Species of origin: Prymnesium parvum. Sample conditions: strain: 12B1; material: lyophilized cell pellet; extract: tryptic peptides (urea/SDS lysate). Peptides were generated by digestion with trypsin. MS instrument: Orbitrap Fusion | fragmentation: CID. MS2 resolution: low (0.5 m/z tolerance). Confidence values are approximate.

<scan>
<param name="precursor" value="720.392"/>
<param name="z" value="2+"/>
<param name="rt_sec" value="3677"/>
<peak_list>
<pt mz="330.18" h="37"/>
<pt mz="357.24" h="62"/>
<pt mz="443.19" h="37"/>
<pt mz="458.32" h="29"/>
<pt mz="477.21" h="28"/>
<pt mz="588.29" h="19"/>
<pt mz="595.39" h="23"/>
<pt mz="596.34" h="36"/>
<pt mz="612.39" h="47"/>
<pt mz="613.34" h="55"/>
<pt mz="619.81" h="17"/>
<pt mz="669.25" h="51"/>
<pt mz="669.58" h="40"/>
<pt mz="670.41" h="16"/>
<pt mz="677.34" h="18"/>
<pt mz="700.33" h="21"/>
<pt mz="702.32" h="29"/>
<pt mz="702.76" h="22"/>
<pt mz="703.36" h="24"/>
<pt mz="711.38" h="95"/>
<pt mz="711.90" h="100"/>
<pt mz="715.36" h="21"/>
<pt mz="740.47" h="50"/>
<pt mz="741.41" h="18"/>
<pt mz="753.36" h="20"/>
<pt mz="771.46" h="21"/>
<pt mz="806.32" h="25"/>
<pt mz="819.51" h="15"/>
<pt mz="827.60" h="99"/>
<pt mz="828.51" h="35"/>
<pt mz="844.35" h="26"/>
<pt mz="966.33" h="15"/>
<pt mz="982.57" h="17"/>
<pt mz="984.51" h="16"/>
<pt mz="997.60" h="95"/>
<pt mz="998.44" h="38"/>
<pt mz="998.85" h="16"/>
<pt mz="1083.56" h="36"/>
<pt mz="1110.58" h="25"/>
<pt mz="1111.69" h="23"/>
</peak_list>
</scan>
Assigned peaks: y3 +PIK (357.24), y4 +T (458.32), y6 +PG (612.39), y7 +G (669.25), y8 +A (740.47), y9 +S (827.60), y11 +GL (997.60), y12 +I (1110.58), y13^2 +Q (619.81), b3 +NSQ (330.18), b4 +I (443.19), b6 +GL (613.34), b7 +S (700.33), b8 +A (771.46), b11 +GPG (982.57), b12 +T (1083.56), b6-NH3 (596.34), b8-H2O (753.36), y6-NH3 or b6-H2O (595.39), prec-H2O^2 (711.38), y8 isotope (741.41), y11 isotope (998.44)
Suggested sequence: NSQIGLSAGPGTPIK
Reliability: almost certain
Modifications: none; Monoisotopic mass: 1438.7780 Da; Cleavages seen: 9 of 14